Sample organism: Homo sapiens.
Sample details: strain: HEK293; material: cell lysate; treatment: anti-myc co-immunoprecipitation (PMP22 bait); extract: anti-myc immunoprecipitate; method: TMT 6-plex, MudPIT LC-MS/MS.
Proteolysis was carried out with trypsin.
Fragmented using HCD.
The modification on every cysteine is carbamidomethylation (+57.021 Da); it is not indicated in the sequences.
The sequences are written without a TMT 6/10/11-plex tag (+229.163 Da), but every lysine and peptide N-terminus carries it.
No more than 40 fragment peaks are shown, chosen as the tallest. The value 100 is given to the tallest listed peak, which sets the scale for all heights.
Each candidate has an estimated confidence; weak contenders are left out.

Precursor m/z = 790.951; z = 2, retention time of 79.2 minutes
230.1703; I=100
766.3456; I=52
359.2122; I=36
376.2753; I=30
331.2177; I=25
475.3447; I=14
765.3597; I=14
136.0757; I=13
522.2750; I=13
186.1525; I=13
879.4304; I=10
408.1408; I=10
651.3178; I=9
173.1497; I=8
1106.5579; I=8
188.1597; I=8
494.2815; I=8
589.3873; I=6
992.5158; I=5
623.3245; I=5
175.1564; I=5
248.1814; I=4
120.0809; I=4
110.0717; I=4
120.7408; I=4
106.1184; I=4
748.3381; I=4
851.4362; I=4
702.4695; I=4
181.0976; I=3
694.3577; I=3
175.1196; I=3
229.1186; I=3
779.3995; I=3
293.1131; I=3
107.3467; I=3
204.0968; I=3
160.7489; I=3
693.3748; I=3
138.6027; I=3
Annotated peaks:
| m/z | ion |
|---|---|
| 136.0757 | immonium Y |
| 229.1186 | int. DL |
| 230.1703 | tag ion |
| 293.1131 | int. YQ(+0.98) |
| 331.2177 | a1+ |
| 359.2122 | b1+ |
| 376.2753 | y1+ |
| 408.1408 | int. YQ(+0.98)D |
| 475.3447 | y2+ |
| 494.2815 | a2+ |
| 522.2750 | b2+ |
| 589.3873 | y3+ |
| 623.3245 | a3+ |
| 651.3178 | b3+ |
| 702.4695 | y4+ |
| 748.3381 | b4-H2O+ |
| 766.3456 | b4+ |
| 851.4362 | a5+ |
| 879.4304 | b5+ |
| 992.5158 | b6+ |
| 1106.5579 | b7+ |
Candidate sequences:
1. EYQ(+0.98)DLLNVK (0.99)
Formula: C66[13C]8H119N13[15N]2O22
Share of listed intensity explained: 79%
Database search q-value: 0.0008
Neutral mass: 1579.887 Da
Order not shown by the fragments: none